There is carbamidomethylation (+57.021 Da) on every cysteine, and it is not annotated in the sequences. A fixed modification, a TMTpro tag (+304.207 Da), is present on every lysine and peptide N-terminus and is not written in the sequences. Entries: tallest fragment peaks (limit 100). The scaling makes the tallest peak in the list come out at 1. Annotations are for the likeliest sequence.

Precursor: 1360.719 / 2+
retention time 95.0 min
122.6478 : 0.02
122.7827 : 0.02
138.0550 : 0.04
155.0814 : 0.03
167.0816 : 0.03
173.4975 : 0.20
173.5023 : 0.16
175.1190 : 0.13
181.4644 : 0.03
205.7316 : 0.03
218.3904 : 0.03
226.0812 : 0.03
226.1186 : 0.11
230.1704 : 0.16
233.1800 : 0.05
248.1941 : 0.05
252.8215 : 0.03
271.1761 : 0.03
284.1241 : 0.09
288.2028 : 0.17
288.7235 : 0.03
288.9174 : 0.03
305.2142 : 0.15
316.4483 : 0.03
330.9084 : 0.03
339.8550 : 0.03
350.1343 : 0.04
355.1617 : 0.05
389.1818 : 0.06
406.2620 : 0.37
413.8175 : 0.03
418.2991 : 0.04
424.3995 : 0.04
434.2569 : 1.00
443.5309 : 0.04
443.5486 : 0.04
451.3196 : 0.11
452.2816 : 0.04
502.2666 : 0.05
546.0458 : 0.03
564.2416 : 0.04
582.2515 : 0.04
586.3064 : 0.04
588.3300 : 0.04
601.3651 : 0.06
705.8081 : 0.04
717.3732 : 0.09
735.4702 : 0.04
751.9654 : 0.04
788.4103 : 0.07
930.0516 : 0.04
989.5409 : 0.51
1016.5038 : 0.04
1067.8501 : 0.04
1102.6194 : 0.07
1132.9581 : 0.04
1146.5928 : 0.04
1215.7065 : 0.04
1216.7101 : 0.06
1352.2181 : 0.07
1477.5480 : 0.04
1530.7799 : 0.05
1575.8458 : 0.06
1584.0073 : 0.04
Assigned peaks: y1 +R = 175.12 | y2 +L = 288.20 | y5 +LAE = 601.37 | y8 +PQY = 989.54 | y9 +I = 1102.62 | y10 +L = 1215.71 | b1 +E = 434.26 | b3 +PG = 588.33 | b4 +E = 717.37 | b5 +A = 788.41 | b9 = 1146.59 | y2-NH3 = 271.18 | a1 = 406.26 | int. PG = 155.08 | int. PQ = 226.12 | int. PGE = 284.12 | int. PGEA = 355.16 | int. PQY = 389.18 | int. IPQY = 502.27 | cleaved tag = 305.21 | y10 iso1 = 1216.71
Candidate: EPGEAGSTITEELIPQYLAELR
Match probability: 99%
Alternative assignments: -
Modifications: only the fixed ones
Theoretical neutral mass: 2719.4241 Da
Share of listed intensity explained: 61%
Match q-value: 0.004
Neutral mass: 2719.423 Da
Stretches of unproven order: P2-G3, G6-I9, T10-E12, P15-Y17, L18-E20

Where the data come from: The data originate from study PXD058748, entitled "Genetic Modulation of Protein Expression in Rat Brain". Sample from Rattus norvegicus. Conditions of this sample: material: whole brain. Enzyme: trypsin. Fragmentation: HCD; instrument: Orbitrap Fusion.